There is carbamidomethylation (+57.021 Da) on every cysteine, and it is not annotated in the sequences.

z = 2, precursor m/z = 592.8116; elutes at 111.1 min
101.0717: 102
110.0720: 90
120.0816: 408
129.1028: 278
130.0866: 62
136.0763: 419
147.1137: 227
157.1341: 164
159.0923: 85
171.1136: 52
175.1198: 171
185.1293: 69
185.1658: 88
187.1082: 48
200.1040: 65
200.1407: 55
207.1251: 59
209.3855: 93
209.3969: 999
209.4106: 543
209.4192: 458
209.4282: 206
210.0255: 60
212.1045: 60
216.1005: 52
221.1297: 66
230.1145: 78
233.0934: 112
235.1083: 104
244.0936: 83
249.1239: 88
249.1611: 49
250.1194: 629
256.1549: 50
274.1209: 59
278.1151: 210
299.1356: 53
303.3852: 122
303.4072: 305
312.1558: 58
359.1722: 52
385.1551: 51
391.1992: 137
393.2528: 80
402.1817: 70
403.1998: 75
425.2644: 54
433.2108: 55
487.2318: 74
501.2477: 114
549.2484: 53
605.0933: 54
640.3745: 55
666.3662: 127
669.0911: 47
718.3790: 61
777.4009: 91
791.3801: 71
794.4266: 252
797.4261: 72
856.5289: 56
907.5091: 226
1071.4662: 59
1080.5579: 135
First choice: NYIQCIFVK (very strong, 99%)
Mods: only the fixed ones | Calculated mass: 1183.6060 Da | Backbone bonds with an ion: 5 of 8 | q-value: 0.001 | Organism: Drosophila melanogaster | Measured neutral mass: 1183.609 Da | Order taken from the database: N1-Y2, C5-I6, F7-V8
Fragment matches: 250.1194: a2, 136.0763: immonium Y, 120.0816: immonium F, 129.1028: y1-H2O, 794.4266: y6, 147.1137: y1, 907.5091: y7, 278.1151: b2, 391.1992: b3, 666.3662: y5, 501.2477: b4-H2O, 101.0717: immonium Q, 777.4009: y6-NH3, 393.2528: y3, 402.1817: int IQC, 130.0866: y1-NH3, 549.2484: int QCIF

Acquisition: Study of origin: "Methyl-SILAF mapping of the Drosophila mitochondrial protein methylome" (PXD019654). Taxonomy: Drosophila melanogaster. Proteolysis was carried out with trypsin. Dissociation method: HCD.